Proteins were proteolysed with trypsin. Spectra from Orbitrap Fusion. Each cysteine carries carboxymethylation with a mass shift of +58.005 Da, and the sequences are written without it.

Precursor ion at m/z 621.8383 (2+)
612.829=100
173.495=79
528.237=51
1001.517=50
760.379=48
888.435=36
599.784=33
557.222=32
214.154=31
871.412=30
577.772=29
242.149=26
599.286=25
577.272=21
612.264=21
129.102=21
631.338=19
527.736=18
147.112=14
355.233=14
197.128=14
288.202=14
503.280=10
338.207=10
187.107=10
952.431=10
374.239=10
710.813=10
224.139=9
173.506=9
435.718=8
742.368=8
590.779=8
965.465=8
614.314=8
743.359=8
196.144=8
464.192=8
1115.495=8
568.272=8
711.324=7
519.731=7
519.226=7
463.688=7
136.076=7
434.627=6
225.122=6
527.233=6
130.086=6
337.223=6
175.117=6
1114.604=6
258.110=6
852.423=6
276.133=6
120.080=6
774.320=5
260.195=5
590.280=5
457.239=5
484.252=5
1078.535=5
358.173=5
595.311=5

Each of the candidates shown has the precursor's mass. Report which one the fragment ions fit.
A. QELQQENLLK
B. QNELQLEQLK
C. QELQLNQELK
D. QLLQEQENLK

D = QLLQEQENLK.

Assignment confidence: firm
Peak labels: 129.102 = y(1)-H2O; 130.086 = y(1)-NH3; 147.112 = y(1); 214.154 = a(2); 224.139 = b(2)-H2O; 225.122 = b(2)-NH3; 242.149 = b(2); 260.195 = y(2); 337.223 = b(3)-H2O; 338.207 = b(3)-NH3; 355.233 = b(3); 374.239 = y(3); 435.718 = y(7)-H2O++; 503.280 = y(4); 595.311 = b(5)-NH3; 612.829 = p-H2O++; 614.314 = y(5)-NH3; 631.338 = y(5); 742.368 = y(6)-H2O; 743.359 = y(6)-NH3; 760.379 = y(6); 871.412 = y(7)-NH3; 888.435 = y(7); 965.465 = b(8)-H2O; 1001.517 = y(8); 1114.604 = y(9)